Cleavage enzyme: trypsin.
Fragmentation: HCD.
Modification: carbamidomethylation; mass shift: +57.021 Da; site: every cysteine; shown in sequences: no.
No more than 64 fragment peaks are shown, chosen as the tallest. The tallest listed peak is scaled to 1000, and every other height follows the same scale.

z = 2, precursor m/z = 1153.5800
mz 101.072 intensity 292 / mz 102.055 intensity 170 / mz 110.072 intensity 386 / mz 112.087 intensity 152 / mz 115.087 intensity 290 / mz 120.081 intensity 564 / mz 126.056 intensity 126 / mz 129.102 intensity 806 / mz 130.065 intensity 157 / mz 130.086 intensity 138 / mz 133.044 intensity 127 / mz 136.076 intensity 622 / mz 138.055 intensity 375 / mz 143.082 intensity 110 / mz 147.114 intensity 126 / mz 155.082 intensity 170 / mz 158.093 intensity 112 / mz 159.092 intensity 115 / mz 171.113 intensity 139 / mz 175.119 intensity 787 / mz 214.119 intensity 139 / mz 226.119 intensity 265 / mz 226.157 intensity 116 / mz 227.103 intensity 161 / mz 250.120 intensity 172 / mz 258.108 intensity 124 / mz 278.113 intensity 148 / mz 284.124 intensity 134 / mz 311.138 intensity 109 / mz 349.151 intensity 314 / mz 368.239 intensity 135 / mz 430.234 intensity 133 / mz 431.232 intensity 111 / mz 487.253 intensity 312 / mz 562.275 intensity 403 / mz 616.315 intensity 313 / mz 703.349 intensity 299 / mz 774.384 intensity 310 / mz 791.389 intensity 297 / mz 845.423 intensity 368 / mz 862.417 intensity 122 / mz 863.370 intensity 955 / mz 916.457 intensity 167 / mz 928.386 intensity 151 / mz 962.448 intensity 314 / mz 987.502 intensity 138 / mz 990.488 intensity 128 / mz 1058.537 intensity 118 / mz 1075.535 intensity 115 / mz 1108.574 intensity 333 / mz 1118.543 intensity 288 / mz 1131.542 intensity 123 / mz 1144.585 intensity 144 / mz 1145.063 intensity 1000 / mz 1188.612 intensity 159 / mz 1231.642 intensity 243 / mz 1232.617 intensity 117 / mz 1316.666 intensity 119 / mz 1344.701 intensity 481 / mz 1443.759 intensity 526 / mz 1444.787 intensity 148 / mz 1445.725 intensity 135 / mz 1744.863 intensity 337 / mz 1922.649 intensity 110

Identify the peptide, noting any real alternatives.
NYAGRWDVLIQQATQCLNR
Est. probability: 0.99

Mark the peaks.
{"175.119": "y1", "791.389": "y6", "862.417": "y7", "990.488": "y8", "1118.543": "y9", "1231.642": "y10", "616.315": "y10^2+", "1344.701": "y11", "1443.759": "y12", "278.113": "b2", "349.151": "b3", "562.275": "b5", "863.370": "b7", "962.448": "b8", "1075.535": "b9", "1188.612": "b10", "1316.666": "b11", "1744.863": "b15", "158.093": "y1-NH3", "250.120": "a2", "1144.585": "parent-H2O^2+", "1145.063": "parent-NH3^2+", "101.072": "Imm-Q", "112.087": "Imm-R-NH3", "133.044": "Imm-C(cam)", "136.076": "Imm-Y", "159.092": "Imm-W"}

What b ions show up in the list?
b2, b3, b5, b7, b8, b9, b10, b11 and b15.

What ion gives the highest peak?
m/z 1145.063 represents parent-NH3^2+, namely the whole peptide after loss of ammonia.

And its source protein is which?
Heterogeneous nuclear ribonucleoprotein U-like protein 1 (HNRNPUL1, Q9BUJ2), residues 472 to 490.

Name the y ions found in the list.
y1, y6, y7, y8, y9, y10, y11 and y12.